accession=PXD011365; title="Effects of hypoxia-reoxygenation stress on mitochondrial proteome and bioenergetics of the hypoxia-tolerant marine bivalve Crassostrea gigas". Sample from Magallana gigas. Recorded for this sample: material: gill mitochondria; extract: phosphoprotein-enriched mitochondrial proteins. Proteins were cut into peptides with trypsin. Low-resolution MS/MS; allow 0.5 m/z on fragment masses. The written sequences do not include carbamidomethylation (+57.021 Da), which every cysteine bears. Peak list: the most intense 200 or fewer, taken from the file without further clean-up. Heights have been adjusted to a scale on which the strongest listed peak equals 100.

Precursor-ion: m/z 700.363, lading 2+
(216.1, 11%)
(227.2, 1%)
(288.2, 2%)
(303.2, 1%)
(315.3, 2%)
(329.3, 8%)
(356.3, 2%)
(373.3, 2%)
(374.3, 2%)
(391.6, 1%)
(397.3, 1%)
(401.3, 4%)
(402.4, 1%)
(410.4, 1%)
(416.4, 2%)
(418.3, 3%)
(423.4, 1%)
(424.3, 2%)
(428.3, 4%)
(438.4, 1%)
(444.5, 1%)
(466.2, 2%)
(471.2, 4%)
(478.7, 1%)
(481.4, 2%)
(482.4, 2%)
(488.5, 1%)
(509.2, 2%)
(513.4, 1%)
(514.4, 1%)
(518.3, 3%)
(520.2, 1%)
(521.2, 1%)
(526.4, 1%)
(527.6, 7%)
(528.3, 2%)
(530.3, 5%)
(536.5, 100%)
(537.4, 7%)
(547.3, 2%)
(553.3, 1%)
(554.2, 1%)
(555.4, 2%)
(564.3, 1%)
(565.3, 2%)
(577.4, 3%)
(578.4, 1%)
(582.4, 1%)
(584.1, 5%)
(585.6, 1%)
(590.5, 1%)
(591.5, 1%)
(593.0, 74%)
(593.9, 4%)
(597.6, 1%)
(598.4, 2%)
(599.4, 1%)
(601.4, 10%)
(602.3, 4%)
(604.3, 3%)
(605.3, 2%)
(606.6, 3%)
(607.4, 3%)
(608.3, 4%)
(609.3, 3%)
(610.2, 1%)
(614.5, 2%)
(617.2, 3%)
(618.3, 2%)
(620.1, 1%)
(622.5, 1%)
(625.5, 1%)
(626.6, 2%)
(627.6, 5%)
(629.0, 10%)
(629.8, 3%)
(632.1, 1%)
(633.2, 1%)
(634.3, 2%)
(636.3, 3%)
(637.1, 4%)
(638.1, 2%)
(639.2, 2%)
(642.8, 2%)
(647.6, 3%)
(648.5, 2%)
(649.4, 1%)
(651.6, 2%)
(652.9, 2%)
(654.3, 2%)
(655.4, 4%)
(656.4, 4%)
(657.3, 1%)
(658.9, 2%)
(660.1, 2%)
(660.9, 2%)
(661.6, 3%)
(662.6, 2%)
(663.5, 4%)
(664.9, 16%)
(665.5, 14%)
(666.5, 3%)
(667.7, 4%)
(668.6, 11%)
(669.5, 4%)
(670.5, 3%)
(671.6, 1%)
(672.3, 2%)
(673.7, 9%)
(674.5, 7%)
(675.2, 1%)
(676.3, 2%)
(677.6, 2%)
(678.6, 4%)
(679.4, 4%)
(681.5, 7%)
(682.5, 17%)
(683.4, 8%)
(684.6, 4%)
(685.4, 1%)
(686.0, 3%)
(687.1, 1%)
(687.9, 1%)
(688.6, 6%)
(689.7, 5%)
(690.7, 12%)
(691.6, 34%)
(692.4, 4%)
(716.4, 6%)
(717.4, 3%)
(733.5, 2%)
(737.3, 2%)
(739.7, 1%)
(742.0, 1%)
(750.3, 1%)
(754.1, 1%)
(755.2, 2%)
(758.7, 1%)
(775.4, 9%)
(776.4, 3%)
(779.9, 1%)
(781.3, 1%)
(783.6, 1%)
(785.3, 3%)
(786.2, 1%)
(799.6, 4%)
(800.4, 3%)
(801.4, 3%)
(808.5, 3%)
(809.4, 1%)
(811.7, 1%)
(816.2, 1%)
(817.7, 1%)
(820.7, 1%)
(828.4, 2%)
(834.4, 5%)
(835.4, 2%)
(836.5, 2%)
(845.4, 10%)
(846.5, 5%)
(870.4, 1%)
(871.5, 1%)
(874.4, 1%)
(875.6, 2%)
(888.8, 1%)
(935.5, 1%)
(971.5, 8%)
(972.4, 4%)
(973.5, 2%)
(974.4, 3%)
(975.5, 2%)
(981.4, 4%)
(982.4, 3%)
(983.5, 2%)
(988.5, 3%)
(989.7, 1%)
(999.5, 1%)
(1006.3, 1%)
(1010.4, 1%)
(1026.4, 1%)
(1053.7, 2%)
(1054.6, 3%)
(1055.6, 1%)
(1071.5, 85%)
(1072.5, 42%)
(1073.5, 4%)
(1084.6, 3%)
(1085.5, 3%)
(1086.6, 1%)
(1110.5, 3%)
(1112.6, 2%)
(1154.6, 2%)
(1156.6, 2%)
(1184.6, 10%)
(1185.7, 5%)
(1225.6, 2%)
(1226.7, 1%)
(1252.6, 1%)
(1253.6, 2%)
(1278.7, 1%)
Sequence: SQLPEEDANKLR, 99%
Modified residues: none
Molecular formula: C58H98N18O22
Calculated mass: 1398.7103 Da
Intensity explained: 46%
Cleavages seen: 8 of 11
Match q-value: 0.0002
Residues whose order the peaks leave open: S1-Q2, N9-L11
Assignments:
  216.1 b2
  329.3 b3
  530.3 y4
  536.5 y9^2
  593.0 y10^2
  601.4 y5
  602.3 y5 13C
  691.6 precursor-H2O^2
  716.4 y6
  717.4 y6 13C
  845.4 y7
  846.5 y7 13C
  974.4 y8
  975.5 y8 13C
  1071.5 y9
  1072.5 y9 13C
  1184.6 y10
  1185.7 y10 13C
  1225.6 b11
  1226.7 b11 13C